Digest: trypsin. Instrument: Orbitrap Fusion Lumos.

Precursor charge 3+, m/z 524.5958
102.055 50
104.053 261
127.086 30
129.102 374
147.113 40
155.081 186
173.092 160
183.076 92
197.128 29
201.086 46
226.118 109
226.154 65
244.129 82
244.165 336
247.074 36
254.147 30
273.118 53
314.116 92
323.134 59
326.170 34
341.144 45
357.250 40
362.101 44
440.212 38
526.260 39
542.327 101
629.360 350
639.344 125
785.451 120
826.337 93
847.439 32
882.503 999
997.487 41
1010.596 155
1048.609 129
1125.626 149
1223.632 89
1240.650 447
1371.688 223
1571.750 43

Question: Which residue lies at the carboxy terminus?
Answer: K, that is, lysine.

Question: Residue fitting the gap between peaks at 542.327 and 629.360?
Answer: Difference 87.033, in line with serine (S) (residue mass 87.032).

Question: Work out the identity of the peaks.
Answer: y1 +K at 147.113, y2 +P at 244.165, y3 +L at 357.250, y5 +GQ at 542.327, y6 +S at 629.360, y8 +GV at 785.451, y9 +P at 882.503, y10 +K at 1010.596, y11 +D at 1125.626, y12 +D at 1240.650, y13 +M at 1371.688, b2 +EA at 201.086, y1-H2O at 129.102, y2-H2O at 226.154, y12-NH3 at 1223.632, b2-H2O at 183.076, b3-H2O at 314.116, b8-H2O at 826.337, a1 at 102.055, a2 at 173.092, int(PG-CO) at 127.086, int(PG) at 155.081, int(DK) at 244.129, int(MD) at 247.074, int(PGV) at 254.147, int(SGQ) at 273.118, int(MDD) at 362.101, int(PGVSGQ) at 526.260, immonium M at 104.053

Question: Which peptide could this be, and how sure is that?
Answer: EAMDDKPGVSGQLPK - 0.99